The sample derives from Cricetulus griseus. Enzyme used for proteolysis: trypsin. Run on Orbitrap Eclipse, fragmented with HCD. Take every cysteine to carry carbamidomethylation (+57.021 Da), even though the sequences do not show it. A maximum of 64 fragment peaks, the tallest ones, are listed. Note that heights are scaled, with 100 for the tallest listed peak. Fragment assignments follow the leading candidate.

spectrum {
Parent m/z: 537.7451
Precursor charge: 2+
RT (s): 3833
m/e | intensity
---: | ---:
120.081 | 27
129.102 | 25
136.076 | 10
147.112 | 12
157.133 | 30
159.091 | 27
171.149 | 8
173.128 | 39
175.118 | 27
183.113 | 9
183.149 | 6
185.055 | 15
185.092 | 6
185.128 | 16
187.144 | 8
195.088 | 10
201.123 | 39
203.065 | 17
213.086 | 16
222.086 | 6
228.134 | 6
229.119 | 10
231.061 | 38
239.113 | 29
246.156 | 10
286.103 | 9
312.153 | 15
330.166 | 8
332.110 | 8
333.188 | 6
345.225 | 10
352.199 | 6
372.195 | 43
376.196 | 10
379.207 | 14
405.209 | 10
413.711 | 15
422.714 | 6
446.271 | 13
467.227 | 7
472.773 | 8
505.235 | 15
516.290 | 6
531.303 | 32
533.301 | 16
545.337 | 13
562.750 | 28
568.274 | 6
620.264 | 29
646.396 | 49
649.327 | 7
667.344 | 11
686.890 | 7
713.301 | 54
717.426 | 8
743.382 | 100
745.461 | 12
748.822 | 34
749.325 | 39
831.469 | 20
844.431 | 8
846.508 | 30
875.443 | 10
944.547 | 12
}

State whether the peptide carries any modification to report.
No reportable modification.

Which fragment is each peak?
| m/z | ion |
|---|---|
| 175.118 | y1 |
| 246.156 | y2 |
| 345.225 | y3 |
| 531.303 | y4 |
| 743.382 | y6 |
| 372.195 | y6(2+) |
| 844.431 | y7 |
| 422.714 | y7(2+) |
| 231.061 | b2 |
| 332.110 | b3 |
| 413.711 | y7-H2O(2+) |
| 203.065 | a2 |
| 159.091 | immonium W |

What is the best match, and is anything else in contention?
DDTPDWVAR, near certain